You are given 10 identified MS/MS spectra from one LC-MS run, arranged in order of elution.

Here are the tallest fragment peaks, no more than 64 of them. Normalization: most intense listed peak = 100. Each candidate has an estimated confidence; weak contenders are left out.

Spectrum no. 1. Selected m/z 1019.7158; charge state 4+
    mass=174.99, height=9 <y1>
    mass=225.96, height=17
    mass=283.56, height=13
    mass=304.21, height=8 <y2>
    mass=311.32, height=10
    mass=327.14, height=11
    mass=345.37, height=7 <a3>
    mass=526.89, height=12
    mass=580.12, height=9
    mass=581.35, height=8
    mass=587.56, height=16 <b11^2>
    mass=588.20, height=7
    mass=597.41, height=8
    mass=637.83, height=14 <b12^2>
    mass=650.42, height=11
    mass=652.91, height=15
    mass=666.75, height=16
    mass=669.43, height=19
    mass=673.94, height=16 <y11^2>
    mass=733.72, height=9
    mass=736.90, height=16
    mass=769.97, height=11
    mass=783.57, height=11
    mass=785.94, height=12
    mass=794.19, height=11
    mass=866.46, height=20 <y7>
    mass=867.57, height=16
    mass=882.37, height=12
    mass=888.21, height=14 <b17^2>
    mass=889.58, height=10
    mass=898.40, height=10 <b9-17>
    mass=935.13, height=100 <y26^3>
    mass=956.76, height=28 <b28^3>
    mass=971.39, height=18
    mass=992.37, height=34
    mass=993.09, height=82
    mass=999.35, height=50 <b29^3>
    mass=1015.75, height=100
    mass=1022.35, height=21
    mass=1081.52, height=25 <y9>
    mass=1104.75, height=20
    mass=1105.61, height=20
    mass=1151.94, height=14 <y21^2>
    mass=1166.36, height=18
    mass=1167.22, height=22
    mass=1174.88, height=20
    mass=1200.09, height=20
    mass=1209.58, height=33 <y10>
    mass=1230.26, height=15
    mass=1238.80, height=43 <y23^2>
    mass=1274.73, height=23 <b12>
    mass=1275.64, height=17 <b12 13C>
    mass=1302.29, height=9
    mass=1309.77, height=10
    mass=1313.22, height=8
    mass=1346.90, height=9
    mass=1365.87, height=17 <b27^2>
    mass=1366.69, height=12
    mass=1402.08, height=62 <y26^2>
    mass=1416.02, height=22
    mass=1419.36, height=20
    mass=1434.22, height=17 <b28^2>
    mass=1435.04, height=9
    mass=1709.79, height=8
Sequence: TDRVGVEASEETPQTSSSSARPGTPSDHQSQEASQFER (90%)
Modifications: none; Bond coverage: 10 of 37; Organism: Homo sapiens; Residues whose order the peaks leave open: T1-E11, P13-T15, S18-D27, S30-Q31, E32-F36

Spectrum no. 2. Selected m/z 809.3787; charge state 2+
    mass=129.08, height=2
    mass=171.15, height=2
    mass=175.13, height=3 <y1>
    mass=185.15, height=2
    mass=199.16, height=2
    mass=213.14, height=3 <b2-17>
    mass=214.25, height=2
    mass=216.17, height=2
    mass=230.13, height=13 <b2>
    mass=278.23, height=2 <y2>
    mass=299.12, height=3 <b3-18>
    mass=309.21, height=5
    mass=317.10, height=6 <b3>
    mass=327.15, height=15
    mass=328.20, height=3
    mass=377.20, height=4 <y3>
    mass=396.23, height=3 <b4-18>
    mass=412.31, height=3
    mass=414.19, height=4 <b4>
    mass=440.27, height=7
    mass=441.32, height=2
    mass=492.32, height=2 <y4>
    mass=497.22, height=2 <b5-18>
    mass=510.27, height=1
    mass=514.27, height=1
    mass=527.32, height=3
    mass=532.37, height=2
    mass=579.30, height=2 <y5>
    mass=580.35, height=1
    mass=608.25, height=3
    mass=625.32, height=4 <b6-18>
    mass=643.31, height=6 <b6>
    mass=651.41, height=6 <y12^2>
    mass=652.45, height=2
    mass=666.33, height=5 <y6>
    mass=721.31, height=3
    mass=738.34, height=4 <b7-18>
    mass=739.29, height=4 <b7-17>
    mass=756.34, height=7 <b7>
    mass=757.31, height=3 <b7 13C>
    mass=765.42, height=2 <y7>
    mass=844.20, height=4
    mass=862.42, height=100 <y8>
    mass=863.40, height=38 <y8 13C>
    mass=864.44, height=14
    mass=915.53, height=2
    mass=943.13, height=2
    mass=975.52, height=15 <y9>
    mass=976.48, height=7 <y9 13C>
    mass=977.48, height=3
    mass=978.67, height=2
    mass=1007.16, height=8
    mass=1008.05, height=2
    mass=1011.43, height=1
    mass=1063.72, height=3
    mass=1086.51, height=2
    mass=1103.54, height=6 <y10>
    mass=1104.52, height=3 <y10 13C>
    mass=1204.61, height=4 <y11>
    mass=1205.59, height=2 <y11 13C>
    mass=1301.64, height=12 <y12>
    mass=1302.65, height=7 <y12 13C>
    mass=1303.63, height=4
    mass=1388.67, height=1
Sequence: NDSPTQIPVSSDVCR (90%)
Organism: Homo sapiens

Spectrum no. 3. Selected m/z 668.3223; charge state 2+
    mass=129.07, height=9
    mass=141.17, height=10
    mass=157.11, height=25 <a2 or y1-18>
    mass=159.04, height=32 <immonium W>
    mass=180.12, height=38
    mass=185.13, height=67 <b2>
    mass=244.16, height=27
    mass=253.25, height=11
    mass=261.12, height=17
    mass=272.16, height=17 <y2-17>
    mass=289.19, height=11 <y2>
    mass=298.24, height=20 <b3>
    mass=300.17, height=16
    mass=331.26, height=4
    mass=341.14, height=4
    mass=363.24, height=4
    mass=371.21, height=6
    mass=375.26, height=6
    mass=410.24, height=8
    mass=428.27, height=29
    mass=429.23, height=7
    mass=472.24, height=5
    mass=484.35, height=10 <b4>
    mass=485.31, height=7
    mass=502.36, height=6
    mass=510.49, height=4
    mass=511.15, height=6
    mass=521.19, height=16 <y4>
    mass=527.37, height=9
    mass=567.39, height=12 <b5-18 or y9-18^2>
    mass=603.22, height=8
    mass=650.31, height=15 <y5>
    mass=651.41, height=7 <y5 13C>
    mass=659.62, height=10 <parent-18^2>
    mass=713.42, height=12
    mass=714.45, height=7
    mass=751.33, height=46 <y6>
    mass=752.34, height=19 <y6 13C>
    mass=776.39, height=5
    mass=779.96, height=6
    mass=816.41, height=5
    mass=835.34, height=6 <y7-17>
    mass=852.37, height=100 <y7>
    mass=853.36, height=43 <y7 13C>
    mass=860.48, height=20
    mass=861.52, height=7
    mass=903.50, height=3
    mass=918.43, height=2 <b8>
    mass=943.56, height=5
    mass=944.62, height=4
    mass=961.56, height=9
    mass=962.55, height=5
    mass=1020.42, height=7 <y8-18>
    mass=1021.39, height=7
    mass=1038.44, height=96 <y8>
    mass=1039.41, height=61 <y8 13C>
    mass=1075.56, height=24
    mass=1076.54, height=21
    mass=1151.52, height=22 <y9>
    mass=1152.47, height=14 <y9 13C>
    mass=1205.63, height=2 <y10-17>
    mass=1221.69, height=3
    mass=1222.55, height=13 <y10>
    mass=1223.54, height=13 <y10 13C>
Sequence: IAIWTTECENR (90%)
Organism: Homo sapiens

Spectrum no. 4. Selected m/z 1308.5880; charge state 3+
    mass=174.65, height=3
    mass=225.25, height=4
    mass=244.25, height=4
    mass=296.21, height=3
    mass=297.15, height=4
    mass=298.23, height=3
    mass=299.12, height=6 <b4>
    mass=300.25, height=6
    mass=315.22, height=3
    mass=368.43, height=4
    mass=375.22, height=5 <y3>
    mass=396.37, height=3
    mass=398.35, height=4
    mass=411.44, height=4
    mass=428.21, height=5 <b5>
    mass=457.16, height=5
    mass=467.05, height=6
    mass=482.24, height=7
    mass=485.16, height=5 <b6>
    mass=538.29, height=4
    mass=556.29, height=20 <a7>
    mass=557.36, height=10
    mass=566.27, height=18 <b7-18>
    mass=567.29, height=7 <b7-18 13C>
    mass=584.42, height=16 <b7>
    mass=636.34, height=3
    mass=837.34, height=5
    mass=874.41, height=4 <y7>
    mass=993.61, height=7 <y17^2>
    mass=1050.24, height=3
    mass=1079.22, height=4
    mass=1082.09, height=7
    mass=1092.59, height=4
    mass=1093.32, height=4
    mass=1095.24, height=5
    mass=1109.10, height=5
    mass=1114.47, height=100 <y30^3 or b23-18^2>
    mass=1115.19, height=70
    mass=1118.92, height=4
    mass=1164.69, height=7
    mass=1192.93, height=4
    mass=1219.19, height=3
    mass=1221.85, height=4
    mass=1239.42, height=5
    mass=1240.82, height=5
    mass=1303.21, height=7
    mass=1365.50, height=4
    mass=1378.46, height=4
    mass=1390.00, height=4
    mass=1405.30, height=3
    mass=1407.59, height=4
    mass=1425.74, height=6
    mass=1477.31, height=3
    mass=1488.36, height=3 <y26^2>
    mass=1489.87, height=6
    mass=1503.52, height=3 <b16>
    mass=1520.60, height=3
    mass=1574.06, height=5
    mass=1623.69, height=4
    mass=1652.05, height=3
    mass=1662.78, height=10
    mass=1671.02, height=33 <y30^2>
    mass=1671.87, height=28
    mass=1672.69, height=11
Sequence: AGLGEGVPPGNYGNYGYANSGYSACEEENERLTESLR (90%)
Organism: Homo sapiens

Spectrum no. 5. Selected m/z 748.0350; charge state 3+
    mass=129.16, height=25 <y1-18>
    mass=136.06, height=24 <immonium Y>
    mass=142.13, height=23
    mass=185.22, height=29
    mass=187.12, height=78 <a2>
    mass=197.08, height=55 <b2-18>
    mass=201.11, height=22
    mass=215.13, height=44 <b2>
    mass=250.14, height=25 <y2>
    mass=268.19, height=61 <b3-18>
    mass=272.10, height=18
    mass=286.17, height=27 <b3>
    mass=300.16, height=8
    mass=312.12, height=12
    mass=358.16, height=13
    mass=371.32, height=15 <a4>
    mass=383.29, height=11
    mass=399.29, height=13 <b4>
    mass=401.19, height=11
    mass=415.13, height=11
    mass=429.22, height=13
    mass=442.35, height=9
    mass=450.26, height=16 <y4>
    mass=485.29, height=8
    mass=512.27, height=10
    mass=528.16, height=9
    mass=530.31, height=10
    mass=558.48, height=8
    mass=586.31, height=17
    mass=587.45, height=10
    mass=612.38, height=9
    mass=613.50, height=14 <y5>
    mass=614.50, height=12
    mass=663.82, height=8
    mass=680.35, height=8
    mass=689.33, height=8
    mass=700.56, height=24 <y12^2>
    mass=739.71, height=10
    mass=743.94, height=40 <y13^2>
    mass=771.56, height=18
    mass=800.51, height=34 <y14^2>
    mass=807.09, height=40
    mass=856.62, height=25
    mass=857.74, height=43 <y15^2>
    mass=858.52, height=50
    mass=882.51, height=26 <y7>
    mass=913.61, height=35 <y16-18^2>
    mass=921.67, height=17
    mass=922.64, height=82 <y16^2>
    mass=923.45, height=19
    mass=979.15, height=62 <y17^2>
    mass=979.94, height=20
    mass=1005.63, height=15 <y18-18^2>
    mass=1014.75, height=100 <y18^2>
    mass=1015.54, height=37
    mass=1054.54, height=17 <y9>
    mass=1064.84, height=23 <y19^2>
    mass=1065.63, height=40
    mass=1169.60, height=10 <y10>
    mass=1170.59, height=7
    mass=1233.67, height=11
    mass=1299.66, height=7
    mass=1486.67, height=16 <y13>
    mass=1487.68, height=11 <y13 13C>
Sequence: ITALEDISTEDGDRLYSLCK (90%)
Organism: Homo sapiens

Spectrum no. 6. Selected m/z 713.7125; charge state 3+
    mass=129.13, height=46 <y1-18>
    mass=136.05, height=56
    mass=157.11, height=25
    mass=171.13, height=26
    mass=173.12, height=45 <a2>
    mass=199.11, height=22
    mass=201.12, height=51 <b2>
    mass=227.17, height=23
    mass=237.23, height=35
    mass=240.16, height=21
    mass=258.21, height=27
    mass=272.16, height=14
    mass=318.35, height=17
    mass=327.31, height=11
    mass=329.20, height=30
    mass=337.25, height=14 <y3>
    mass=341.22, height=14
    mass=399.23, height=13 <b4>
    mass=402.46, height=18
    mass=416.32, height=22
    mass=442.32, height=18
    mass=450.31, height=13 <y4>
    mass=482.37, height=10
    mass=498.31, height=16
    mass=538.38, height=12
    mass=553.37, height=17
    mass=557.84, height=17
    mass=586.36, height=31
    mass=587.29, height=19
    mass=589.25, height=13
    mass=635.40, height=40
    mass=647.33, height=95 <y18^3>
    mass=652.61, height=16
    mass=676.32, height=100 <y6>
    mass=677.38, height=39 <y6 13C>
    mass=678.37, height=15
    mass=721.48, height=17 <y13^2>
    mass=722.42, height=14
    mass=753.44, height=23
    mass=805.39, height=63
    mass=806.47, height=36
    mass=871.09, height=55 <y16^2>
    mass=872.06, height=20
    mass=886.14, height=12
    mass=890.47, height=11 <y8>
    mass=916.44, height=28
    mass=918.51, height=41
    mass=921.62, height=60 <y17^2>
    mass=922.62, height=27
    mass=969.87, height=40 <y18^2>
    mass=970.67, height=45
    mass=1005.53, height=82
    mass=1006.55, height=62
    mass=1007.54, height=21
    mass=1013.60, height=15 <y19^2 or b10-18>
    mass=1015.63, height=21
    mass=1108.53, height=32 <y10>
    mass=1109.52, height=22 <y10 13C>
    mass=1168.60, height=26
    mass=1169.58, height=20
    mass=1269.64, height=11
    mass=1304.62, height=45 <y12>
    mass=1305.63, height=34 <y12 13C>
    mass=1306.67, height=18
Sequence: LSPTSLVHPVMSTLPELSCK (90%)
Organism: Homo sapiens

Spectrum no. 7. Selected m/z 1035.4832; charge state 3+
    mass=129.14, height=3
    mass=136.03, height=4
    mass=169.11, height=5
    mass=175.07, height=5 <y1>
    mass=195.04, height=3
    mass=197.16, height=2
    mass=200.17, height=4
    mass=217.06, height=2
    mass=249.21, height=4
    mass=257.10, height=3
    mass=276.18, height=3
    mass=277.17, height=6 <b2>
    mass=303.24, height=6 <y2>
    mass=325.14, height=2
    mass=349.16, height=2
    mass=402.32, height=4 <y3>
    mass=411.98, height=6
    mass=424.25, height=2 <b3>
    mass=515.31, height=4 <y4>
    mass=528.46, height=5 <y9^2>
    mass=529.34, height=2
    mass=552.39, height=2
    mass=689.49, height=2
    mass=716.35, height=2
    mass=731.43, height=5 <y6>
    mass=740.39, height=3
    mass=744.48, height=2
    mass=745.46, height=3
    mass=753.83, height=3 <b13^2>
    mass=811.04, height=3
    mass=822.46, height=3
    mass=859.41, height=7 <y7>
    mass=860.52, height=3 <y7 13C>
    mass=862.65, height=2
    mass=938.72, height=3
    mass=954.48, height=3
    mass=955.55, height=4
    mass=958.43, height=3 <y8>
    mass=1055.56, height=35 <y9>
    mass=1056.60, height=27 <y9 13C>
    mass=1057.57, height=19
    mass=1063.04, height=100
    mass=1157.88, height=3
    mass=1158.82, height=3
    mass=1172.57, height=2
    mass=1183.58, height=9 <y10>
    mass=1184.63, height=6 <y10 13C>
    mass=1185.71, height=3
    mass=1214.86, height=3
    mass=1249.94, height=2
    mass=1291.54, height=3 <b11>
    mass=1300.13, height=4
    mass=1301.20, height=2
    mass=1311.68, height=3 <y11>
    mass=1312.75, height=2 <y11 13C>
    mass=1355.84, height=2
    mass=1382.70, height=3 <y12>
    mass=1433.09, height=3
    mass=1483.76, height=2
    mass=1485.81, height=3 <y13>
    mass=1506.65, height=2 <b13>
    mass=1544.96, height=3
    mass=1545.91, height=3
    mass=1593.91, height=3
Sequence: FEFQPHMGDMASQLCAQQPVQSELVQR (90%)

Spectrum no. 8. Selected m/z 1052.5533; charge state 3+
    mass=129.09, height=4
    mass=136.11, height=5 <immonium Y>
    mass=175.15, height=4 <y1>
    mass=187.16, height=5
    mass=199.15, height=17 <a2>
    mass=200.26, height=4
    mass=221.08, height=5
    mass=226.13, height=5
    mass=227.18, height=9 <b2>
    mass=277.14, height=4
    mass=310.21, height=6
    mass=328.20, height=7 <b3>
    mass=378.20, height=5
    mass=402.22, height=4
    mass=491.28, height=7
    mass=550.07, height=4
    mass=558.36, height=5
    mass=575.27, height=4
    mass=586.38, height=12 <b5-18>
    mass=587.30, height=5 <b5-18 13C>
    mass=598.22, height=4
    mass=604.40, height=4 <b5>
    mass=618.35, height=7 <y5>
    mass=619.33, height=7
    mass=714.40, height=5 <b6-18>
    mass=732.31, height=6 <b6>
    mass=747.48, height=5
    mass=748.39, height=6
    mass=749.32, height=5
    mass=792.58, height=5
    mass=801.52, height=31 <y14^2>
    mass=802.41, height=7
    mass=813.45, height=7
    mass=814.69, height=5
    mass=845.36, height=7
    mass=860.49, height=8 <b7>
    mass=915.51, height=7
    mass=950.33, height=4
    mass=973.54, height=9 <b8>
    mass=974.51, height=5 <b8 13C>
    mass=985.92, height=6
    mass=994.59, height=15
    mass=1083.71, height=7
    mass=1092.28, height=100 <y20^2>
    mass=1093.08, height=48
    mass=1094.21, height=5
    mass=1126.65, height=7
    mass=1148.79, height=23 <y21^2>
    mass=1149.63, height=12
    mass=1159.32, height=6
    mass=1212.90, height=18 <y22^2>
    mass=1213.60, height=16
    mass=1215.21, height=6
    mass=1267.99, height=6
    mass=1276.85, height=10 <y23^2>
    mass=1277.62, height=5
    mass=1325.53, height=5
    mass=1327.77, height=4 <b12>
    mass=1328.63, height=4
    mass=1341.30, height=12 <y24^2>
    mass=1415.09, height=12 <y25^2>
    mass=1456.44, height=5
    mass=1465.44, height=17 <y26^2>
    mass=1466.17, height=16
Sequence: IITFEQQLPVSANLPPGYLNLNDAESRR (90%)
Modifications: none; Bond coverage: 11 of 27; Organism: Homo sapiens; Residues whose order the peaks leave open: P9-A12, N13-L14, P15-D23, A24-R27

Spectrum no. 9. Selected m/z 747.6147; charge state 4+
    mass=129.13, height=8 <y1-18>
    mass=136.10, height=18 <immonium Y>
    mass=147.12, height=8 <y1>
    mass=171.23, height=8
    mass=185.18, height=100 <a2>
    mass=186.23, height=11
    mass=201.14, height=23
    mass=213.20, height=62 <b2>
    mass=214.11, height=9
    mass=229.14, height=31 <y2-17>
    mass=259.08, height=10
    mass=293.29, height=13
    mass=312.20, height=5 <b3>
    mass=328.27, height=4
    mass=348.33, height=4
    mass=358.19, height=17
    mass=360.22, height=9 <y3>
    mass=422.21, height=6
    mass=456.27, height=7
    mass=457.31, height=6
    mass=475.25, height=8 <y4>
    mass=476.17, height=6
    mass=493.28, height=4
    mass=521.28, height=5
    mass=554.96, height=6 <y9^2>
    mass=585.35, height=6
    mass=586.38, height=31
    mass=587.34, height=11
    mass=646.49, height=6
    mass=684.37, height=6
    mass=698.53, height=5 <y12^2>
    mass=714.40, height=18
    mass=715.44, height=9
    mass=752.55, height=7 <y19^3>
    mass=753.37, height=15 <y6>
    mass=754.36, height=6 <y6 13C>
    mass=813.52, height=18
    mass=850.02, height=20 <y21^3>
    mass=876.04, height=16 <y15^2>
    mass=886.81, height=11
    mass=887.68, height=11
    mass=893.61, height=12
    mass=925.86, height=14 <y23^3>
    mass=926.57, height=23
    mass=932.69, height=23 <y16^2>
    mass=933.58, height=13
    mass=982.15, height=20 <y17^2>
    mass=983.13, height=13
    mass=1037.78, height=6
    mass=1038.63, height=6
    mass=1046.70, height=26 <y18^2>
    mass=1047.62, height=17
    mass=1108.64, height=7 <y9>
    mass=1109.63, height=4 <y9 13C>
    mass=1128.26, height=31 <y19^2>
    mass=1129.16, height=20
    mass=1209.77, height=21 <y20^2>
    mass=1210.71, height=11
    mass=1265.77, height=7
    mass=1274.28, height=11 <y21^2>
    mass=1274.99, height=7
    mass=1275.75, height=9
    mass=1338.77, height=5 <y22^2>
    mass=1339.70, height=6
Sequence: LVVEEYYEVLDHCSSILNKYDDNVK (90%)
Organism: Homo sapiens

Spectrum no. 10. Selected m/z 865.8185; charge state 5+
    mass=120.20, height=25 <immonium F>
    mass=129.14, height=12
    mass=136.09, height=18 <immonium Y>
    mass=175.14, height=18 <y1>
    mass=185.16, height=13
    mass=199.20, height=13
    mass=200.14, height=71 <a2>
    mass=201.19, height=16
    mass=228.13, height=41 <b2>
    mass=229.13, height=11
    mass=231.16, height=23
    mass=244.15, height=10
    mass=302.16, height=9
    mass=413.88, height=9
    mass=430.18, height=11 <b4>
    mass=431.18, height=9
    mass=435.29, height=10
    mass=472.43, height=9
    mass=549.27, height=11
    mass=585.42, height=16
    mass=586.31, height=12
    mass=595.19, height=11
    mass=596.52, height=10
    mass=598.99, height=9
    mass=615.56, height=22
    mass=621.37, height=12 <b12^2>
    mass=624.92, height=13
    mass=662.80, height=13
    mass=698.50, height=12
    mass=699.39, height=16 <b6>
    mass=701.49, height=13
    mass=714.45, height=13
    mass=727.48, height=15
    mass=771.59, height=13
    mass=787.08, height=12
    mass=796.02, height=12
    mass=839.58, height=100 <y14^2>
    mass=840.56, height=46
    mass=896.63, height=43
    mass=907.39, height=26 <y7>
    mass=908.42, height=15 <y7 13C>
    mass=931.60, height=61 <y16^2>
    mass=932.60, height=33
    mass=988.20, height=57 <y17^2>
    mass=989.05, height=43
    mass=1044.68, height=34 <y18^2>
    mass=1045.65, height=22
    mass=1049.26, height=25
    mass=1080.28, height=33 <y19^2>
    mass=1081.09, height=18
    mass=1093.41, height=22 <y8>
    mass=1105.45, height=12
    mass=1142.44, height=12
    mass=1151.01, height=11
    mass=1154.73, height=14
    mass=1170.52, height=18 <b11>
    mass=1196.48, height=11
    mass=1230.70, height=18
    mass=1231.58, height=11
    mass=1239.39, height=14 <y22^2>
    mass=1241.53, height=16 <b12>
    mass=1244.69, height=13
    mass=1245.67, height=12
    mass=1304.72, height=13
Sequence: NLSDIRGPSTEATEFTEGNFAILALGGGYLHWGHFEMMR (90%)
Modifications: none; Bond coverage: 14 of 38; Organism: Homo sapiens; Residues whose order the peaks leave open: N1-L2, S3-D4, I5-R6, G7-E11, T13-E17, G18-F20, A24-L25, G26-H31, G33-M38

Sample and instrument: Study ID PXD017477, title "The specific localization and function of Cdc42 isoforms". The biological material was derived from Homo sapiens. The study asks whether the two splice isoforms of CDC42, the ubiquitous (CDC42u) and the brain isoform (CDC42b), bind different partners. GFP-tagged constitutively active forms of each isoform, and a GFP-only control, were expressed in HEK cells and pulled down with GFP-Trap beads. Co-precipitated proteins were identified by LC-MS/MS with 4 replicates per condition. Conditions of this sample: strain: HEK; material: cell lysate; extract: GFP-Trap immunoprecipitation, on-bead trypsin/LysC digest; time: 2 days after transfection. The proteins underwent trypsin digestion. Fragmentation by HCD; spectra measured on Orbitrap Fusion. The fragment scans are low resolution (about ±0.5 m/z).